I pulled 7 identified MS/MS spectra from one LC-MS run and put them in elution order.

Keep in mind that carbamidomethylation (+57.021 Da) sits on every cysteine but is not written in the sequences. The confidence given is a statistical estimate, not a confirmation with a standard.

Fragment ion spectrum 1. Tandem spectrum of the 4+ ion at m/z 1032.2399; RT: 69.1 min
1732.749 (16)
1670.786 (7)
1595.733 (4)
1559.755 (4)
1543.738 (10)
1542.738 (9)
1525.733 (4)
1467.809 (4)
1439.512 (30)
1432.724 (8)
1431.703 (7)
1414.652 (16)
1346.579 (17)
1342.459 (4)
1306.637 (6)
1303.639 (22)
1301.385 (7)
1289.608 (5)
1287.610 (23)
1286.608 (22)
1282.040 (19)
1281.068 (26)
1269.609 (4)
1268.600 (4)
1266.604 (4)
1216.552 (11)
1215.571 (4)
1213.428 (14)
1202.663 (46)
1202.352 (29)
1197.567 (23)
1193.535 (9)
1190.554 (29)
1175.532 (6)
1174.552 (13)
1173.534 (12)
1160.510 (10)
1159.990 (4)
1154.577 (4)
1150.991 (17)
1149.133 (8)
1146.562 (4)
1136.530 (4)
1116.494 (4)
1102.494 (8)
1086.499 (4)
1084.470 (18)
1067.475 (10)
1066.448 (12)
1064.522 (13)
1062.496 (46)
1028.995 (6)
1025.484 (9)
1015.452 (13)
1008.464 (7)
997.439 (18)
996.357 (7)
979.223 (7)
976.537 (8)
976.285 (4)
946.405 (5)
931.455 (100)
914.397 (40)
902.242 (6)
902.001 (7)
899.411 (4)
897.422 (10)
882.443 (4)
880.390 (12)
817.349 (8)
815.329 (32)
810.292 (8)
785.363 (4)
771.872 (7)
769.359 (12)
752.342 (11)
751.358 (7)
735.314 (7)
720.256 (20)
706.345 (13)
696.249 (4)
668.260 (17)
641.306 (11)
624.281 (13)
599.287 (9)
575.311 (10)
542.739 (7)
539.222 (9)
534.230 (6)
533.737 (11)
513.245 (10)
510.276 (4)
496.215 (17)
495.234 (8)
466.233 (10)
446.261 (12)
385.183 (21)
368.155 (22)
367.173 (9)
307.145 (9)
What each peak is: {"446.261": "y4", "575.311": "y5 +E", "706.345": "y6 +M", "931.455": "y8 +PQ", "466.233": "y8^2", "1062.496": "y9 +M", "1190.554": "y10 +Q", "1303.639": "y11 +L", "1431.703": "y12 +Q", "1559.755": "y13 +Q", "539.222": "b4", "668.260": "b5 +E", "815.329": "b6 +F", "914.397": "b7 +V", "1015.452": "b8 +T", "1102.494": "b9 +S", "1215.571": "b10 +L", "1286.608": "b11 +A", "1414.652": "b12 +Q", "1542.738": "b13 +Q", "771.872": "b13^2", "1670.786": "b14 +Q", "1173.534": "y10-17", "997.439": "b8-18", "1084.470": "b9-18", "542.739": "b9-18^2", "1197.567": "b10-18", "599.287": "b10-18^2", "1268.600": "b11-18", "385.183": "int QQQ", "513.245": "int QQQQ", "1269.609": "b11-18 M+1", "1287.610": "b11 M+1", "1543.738": "b13 M+1"}
Sequence: [Carbamyl]-TQHEEFVTSLAQQQQQQQQQQQQLQMPQMEAEVK
Probability: 99%
Other candidates: none found
Theoretical neutral mass: 4124.9280 Da
Protein match: Calcium homeostasis endoplasmic reticulum protein (CHERP, Q8IWX8)
Protein positions: 319-352
Measured neutral mass: 4124.930 Da

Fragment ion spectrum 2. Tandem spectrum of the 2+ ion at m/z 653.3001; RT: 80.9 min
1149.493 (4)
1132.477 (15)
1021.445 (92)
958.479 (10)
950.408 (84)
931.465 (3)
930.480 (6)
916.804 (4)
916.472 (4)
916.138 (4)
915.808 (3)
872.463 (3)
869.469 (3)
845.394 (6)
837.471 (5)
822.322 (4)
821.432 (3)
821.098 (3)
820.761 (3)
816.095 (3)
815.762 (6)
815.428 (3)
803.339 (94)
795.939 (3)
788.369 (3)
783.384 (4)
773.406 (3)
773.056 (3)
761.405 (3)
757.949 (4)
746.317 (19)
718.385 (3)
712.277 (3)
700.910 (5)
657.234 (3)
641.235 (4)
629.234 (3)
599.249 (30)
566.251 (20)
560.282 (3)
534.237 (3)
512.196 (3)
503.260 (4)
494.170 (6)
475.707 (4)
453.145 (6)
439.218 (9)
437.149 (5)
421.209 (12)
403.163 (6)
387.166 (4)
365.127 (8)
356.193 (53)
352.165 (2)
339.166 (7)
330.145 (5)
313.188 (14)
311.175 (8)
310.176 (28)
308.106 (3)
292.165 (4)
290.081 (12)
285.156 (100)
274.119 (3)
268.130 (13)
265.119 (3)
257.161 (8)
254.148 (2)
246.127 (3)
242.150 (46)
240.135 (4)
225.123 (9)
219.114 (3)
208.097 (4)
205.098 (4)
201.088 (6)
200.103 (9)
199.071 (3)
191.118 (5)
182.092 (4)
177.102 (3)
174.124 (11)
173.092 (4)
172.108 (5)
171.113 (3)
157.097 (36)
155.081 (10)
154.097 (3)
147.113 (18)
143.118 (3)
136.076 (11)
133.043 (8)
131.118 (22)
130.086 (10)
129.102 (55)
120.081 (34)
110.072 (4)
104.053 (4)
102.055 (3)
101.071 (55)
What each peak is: {"147.113": "y1 +K", "310.176": "y2 +Y", "439.218": "y3 +E", "599.249": "y4 +C", "746.317": "y5 +F", "803.339": "y6 +G", "950.408": "y7 +F", "475.707": "y7^2", "1021.445": "y8 +A", "1149.493": "y9 +Q", "157.097": "b1 +[Carbamyl]-L", "285.156": "b2 +Q", "356.193": "b3 +A", "503.260": "b4 +F", "560.282": "b5 +G", "130.086": "y1-17", "292.165": "y2-18", "421.209": "y3-18", "1132.477": "y9-17", "566.251": "y9-18^2", "268.130": "b2-17", "339.166": "b3-17", "129.102": "a1", "257.161": "a2", "172.108": "int QA-28", "177.102": "int FG-28", "191.118": "int AF-28", "200.103": "int QA", "205.098": "int FG", "219.114": "int AF", "290.081": "int CE", "308.106": "int FC", "352.165": "int FGF", "365.127": "int GFC", "437.149": "int FCE", "453.145": "int CEY", "494.170": "int GFCE", "512.196": "int FGFC", "101.071": "immonium Q", "102.055": "immonium E", "120.081": "immonium F", "133.043": "immonium C(cam)", "136.076": "immonium Y"}
Sequence: [Carbamyl]-LQAFGFCEYK
Probability: 99%
Other candidates: none found
Theoretical neutral mass: 1304.5860 Da
Protein match: RNA-binding protein 25 (RBM25, P49756)
Protein positions: 126-135
Measured neutral mass: 1304.586 Da

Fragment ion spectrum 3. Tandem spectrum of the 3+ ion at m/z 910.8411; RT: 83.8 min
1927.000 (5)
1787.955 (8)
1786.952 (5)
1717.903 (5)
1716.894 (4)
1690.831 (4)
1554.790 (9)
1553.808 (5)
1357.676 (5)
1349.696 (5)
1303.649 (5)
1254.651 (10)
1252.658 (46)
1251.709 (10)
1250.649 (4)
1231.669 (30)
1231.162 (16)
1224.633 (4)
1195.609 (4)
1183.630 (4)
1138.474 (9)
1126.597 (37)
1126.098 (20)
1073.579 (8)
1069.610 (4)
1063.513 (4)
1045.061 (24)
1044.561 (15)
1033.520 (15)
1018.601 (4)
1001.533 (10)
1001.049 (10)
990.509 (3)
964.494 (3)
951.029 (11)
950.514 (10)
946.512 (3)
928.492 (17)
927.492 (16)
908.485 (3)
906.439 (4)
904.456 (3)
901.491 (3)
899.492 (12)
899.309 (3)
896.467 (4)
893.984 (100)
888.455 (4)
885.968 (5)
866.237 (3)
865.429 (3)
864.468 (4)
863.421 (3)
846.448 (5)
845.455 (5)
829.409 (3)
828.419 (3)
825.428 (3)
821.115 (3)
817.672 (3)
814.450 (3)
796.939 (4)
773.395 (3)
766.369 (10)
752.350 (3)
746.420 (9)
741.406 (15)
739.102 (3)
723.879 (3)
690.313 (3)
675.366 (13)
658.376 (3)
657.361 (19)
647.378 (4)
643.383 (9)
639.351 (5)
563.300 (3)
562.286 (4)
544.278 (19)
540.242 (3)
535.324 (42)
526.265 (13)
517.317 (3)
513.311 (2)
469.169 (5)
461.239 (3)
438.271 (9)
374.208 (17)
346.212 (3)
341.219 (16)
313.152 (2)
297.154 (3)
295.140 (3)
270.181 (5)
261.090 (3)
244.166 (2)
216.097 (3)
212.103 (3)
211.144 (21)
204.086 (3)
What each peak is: {"244.166": "y2 +PK", "341.219": "y3 +P", "438.271": "y4 +P", "535.324": "y5 +P", "796.939": "y13^2", "845.455": "y14^2 +P", "1786.952": "y15 +P", "893.984": "y15^2", "950.514": "y16^2 +L", "1001.049": "y17^2 +T", "1044.561": "y18^2 +S", "1126.098": "y19^2 +Y", "1231.162": "y21^2 +PL", "821.115": "y21^3", "270.181": "b2 +[Carbamyl]-II", "643.383": "b5 +PLY", "374.208": "int PLY", "461.239": "int PLYS", "562.286": "int PLYST", "1045.061": "y18^2 M+1", "1126.597": "y19^2 M+1", "1231.669": "y21^2 M+1", "1787.955": "y15 M+1"}
Sequence: [Carbamyl]-IIPLYSTLPPQQQQRIFEPPPPK
Probability: 99%
Other candidates: none found
Theoretical neutral mass: 2729.4905 Da
Protein match: ATP-dependent RNA helicase DHX15 (DHX15, O43143)
Protein positions: 385-407
Measured neutral mass: 2729.501 Da

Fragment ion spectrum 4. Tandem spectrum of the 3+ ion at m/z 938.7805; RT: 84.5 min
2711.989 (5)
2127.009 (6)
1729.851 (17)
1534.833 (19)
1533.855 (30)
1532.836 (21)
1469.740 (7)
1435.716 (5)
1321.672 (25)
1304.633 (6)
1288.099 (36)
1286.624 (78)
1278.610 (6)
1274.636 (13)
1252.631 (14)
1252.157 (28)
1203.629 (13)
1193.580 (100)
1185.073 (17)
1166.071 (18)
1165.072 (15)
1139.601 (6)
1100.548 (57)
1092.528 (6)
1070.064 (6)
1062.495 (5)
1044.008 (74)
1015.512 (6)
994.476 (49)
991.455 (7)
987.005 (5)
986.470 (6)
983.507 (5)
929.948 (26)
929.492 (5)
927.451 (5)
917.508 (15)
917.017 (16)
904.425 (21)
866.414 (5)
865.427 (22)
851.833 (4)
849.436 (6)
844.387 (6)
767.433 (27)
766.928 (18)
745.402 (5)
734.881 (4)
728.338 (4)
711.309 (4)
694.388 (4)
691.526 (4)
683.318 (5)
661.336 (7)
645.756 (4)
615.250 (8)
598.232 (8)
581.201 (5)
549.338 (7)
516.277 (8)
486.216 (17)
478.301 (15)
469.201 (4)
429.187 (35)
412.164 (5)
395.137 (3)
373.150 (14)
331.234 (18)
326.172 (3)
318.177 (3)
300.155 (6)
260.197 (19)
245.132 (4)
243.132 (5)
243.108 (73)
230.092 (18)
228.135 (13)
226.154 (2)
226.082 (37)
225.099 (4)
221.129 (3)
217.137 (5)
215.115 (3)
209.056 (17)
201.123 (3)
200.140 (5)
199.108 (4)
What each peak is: {"260.197": "y2 +LK", "331.234": "y3 +A", "478.301": "y4 +F", "549.338": "y5 +A", "1321.672": "y12", "661.336": "y12^2", "734.881": "y13^2 +F", "1729.851": "y15 +FN", "865.427": "y15^2", "929.948": "y16^2 +E", "994.476": "y17^2 +E", "1044.008": "y18^2 +V", "1100.548": "y19^2 +I", "1165.072": "y20^2 +E", "1193.580": "y21^2 +G", "1286.624": "y22^2 +W", "243.108": "b2 +NQ", "429.187": "b3 +W", "486.216": "b4 +G", "615.250": "b5 +E", "728.338": "b6 +I", "1304.633": "y12-17", "1185.073": "y21-17^2", "225.099": "b2-18", "226.082": "b2-17", "412.164": "b3-17", "598.232": "b5-17", "711.309": "b6-17", "215.115": "a2", "243.132": "int EI", "300.155": "int GEI", "373.150": "int WGE"}
Sequence: NQWGEIVEEFNFPRSCSNAAFALK
Probability: 99%
Other candidates: none found
Theoretical neutral mass: 2813.3231 Da
Protein match: AT-rich interactive domain-containing protein 2 (ARID2, Q68CP9)
Protein positions: 67-90
Measured neutral mass: 2813.320 Da

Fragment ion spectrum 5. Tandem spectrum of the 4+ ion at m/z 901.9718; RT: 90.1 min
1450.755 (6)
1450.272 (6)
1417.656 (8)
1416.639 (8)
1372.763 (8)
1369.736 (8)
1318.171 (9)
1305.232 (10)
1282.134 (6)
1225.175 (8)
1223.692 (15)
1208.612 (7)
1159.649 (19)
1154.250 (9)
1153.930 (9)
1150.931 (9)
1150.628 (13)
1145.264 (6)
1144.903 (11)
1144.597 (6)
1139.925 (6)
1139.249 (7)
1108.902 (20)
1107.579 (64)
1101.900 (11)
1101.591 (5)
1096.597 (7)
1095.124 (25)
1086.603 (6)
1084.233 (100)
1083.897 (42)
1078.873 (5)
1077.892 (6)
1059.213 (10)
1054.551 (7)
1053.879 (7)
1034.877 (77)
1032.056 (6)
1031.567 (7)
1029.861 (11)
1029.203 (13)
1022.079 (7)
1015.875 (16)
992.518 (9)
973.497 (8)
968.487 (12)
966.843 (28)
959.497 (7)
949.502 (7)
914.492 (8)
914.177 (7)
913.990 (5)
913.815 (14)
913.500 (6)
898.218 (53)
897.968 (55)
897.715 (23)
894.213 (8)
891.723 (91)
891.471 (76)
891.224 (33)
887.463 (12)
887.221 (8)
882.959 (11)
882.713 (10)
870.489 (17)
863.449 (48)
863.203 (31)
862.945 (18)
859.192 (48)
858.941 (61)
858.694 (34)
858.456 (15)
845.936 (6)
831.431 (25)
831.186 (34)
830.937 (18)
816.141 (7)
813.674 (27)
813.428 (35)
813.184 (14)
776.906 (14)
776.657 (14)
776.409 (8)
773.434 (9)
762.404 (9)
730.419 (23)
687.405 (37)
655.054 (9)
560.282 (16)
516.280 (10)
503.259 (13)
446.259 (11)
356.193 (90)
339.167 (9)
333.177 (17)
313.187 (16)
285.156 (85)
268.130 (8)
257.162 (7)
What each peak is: {"333.177": "y3 +GEK", "446.259": "y4 +I", "687.405": "y6 +LQ", "655.054": "y17^3", "1095.124": "y19^2 +PE", "730.419": "y19^3", "1159.649": "y20^2 +E", "773.434": "y20^3", "1223.692": "y21^2 +K", "816.141": "y21^3", "1305.232": "y22^2 +Y", "870.489": "y22^3", "1369.736": "y23^2 +E", "913.500": "y23^3", "966.843": "y24^3 +C", "1015.875": "y25^3 +F", "1034.877": "y26^3 +G", "1083.897": "y27^3 +F", "1107.579": "y28^3 +A", "830.937": "y28^4", "862.945": "y29^4 +Q", "285.156": "b2 +[Carbamyl]-LQ", "356.193": "b3 +A", "503.259": "b4 +F", "560.282": "b5 +G", "1416.639": "b11", "973.497": "b24^3", "1053.879": "b26^3 +LQ", "1086.603": "y19-17^2", "1150.628": "y20-18^2", "268.130": "b2-17", "339.167": "b3-17", "257.162": "a2", "897.715": "precursor-17^4", "831.186": "y28^4 M+1", "831.431": "y28^4 M+2", "863.203": "y29^4 M+1", "863.449": "y29^4 M+2", "897.968": "precursor-17^4 M+1", "898.218": "precursor-17^4 M+2", "1084.233": "y27^3 M+1"}
Sequence: [Carbamyl]-LQAFGFCEYKEPESTLRALRLLHDLQIGEK
Probability: 90%
Other candidates: none found
Theoretical neutral mass: 3603.8508 Da
Protein match: RNA-binding protein 25 (RBM25, P49756)
Protein positions: 126-155
Measured neutral mass: 3603.858 Da

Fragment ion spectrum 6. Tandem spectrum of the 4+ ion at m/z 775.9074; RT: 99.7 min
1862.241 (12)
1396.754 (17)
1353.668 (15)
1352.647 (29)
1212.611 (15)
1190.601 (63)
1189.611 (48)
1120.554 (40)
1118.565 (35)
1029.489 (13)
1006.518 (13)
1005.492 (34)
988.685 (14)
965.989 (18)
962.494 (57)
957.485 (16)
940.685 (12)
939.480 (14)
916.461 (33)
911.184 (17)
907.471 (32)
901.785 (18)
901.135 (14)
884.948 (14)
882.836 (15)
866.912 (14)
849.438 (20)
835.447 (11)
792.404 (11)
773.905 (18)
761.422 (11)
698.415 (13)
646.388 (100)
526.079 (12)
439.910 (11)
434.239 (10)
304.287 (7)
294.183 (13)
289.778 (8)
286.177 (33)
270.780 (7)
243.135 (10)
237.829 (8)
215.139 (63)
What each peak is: {"294.183": "y2 +FK", "646.388": "y6", "761.422": "y7 +D", "1005.492": "y9 +ED", "1118.565": "y10 +L", "1189.611": "y11 +A", "901.135": "y24^3", "962.494": "y26^3 +AL", "215.139": "b2 +TI", "286.177": "b3 +A", "907.471": "y16-17^2", "957.485": "y17-18^2", "243.135": "int LE"}
Sequence: TIALNGVEDVRTVLEHYALEDDPLAAFK at M+1
Probability: 85%
Other candidates: none found
Theoretical neutral mass: 3098.5924 Da
Protein match: Mitochondrial import inner membrane translocase subunit TIM50 (TIMM50, Q3ZCQ8)
Protein positions: 285-312
Measured neutral mass: 3099.600 Da (M+1 peak)

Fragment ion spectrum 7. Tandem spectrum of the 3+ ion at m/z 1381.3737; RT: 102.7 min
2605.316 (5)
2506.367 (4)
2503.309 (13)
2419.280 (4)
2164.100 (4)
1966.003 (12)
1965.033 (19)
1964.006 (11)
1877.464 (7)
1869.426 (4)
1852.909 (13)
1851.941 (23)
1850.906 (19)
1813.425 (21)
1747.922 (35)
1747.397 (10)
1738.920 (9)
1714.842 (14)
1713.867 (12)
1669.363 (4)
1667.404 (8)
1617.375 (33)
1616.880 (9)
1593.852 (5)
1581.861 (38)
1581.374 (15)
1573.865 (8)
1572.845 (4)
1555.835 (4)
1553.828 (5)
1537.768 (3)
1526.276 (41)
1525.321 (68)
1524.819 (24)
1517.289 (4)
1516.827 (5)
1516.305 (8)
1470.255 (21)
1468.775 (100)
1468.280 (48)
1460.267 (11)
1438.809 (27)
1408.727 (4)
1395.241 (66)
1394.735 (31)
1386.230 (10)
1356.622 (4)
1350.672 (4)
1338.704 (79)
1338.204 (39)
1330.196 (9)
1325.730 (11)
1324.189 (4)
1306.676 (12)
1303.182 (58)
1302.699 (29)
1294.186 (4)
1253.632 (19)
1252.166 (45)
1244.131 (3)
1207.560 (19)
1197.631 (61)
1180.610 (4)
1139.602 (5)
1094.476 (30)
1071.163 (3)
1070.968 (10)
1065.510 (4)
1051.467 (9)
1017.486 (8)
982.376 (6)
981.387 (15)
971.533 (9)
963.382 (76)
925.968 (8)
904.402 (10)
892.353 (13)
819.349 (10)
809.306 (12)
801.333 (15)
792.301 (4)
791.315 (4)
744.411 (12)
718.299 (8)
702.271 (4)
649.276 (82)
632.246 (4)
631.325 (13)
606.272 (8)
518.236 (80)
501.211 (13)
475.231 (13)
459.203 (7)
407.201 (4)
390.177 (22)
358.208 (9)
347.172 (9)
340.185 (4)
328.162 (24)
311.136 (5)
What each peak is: {"358.208": "y3 +NPK", "631.325": "y5 +LC", "744.411": "y6 +L", "971.533": "y8 +NI", "1197.631": "y10 +PE", "1325.730": "y11 +K", "1438.809": "y12 +L", "1553.828": "y13 +D", "1713.867": "y14 +C", "1850.906": "y15 +H", "925.968": "y15^2", "1964.006": "y16 +I", "2164.100": "y18 +SI", "2503.309": "y21 +PEL", "1252.166": "y21^2", "1338.204": "y23^2 +AT", "1394.735": "y24^2 +L", "1468.280": "y25^2 +F", "1524.819": "y26^2 +L", "1581.374": "y27^2 +L", "1616.880": "y28^2 +A", "1667.404": "y29^2 +T", "1747.397": "y30^2 +C", "390.177": "b3 +[Carbamyl]-FAQ", "518.236": "b4 +Q", "649.276": "b5 +M", "809.306": "b6 +C", "981.387": "b8 +TA", "1094.476": "b9 +L", "1207.560": "b10 +L", "1180.610": "y10-17", "1386.230": "y24-17^2", "1516.305": "y26-17^2", "1572.845": "y27-17^2", "1738.920": "y30-17^2", "501.211": "b4-17", "632.246": "b5-17", "892.353": "b7-18", "963.382": "b8-18", "328.162": "int AQQ", "340.185": "int PEL", "459.203": "int AQQM", "1338.704": "y23^2 M+1", "1395.241": "y24^2 M+1", "1468.775": "y25^2 M+1", "1525.321": "y26^2 M+1", "1617.375": "y28^2 M+1"}
Sequence: [Carbamyl]-FAQQMCTALLFLATPELSIIHCDLKPENILLCNPK
Probability: 99%
Other candidates: none found
Theoretical neutral mass: 4141.0873 Da
Protein match: Dual specificity tyrosine-phosphorylation-regulated kinase 1A (DYRK1A, Q13627)
Protein positions: 265-299
Measured neutral mass: 4141.099 Da

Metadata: Sample from Homo sapiens. Conditions of this sample: strain: U2OS; treatment: hydroxyurea; time: 24 h; extract: His10-SUMO-2 conjugate purification (denaturing). The digest was prepared with trypsin. Ions fragmented via HCD.